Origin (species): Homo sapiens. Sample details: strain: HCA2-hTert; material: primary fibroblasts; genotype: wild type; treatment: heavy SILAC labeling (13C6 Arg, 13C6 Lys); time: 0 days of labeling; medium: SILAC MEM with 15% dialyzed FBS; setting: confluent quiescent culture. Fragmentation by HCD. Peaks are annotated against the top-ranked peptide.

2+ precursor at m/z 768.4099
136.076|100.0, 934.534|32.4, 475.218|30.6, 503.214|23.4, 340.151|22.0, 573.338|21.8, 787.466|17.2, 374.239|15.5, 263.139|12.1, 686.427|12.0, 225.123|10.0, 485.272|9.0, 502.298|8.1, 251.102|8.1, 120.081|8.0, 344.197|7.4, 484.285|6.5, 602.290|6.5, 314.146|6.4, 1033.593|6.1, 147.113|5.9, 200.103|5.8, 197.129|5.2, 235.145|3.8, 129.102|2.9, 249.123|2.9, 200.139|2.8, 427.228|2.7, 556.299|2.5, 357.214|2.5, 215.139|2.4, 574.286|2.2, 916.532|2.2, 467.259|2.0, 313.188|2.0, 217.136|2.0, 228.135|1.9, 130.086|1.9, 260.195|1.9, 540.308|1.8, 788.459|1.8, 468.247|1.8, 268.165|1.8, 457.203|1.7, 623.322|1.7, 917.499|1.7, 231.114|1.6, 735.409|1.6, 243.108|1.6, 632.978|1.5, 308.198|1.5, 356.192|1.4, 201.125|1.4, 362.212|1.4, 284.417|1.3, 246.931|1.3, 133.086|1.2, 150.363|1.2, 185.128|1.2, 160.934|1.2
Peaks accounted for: 147.113 -> y1 +K, 260.195 -> y2 +L, 374.239 -> y3 +N, 502.298 -> y4 +Q, 573.338 -> y5 +A, 686.427 -> y6 +L, 787.466 -> y7 +T, 934.534 -> y8 +F, 1033.593 -> y9 +V, 225.123 -> b2 +(-17.03)-QL, 340.151 -> b3 +D, 503.214 -> b4 +Y, 602.290 -> b5 +V, 129.102 -> y1-H2O, 130.086 -> y1-NH3, 357.214 -> y3-NH3, 484.285 -> y4-H2O, 485.272 -> y4-NH3, 916.532 -> y8-H2O, 917.499 -> y8-NH3, 197.129 -> a2, 475.218 -> a4, 574.286 -> a5, 185.128 -> int. LA, 200.103 -> int. AQ, 200.139 -> int. NL-CO, 215.139 -> int. TL, 228.135 -> int. NL, 231.114 -> int. FT-H2O, 235.145 -> int. YV-CO, 243.108 -> int. QN, 249.123 -> int. FT, 263.139 -> int. YV, 313.188 -> int. LAQ, 314.146 -> int. AQN, 356.192 -> int. QNL, 427.228 -> int. LAQN, 120.081 -> Imm-F, 136.076 -> Imm-Y
ID: (-17.03)-QLDYVFTLAQNLK
Certainty: firm, 99%
PTMs: cyclisation to pyroglutamate on the N-terminus | Calculated mass: 1534.8031 Da | Explained intensity: 90% | Cleavages seen: 11 of 12 | Source protein: Utrophin (UTRN, P46939) | Protein positions: 2282-2294 | Neutral mass: 1534.805 Da | Order taken from the database: Q1-L2